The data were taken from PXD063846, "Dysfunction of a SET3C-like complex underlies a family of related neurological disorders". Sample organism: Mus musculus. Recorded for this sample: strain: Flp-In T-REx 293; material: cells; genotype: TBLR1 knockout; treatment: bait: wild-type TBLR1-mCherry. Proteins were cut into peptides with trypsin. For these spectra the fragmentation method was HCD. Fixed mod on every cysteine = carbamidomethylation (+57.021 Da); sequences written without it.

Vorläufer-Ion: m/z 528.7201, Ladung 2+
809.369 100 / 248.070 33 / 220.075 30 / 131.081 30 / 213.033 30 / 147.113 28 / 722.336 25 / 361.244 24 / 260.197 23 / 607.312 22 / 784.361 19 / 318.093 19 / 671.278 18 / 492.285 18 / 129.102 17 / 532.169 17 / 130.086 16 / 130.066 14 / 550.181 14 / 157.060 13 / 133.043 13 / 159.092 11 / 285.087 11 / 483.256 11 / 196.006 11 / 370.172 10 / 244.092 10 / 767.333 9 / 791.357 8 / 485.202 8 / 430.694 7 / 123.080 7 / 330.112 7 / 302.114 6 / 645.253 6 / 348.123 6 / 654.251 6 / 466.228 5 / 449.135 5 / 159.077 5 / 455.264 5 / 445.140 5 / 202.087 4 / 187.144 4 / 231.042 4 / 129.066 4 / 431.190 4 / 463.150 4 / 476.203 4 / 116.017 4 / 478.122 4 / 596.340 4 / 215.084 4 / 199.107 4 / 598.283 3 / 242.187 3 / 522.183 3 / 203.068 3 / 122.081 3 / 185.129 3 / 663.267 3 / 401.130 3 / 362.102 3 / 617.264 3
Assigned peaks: y1+ = 147.113; y2+ = 260.197; y3+ = 361.244; y4+ = 492.285; y5+ = 607.312; y6+ = 722.336; y7+ = 809.369; y8++ = 485.202; b2+ = 248.070; y1-H2O+ = 129.102; y1-NH3+ = 130.086; y2-H2O+ = 242.187; y7-H2O+ = 791.357; y8-H2O++ = 476.203; a2+ = 220.075; int SD = 203.068; int SDD = 318.093; int DMT-H2O = 330.112; int DMT = 348.123; int DDM = 362.102; int SDDM = 449.135; int DDMT = 463.150; int CSDD = 478.122; immonium C(cam) = 133.043
Proposed peptide: SCSDDMTLK
Confidence in the match: firm, 99%
Alternative assignments: none in contention
PTMs: only the fixed ones; Calculated monoisotopic mass: 1055.4263 Da; Residues the ladder does not order: none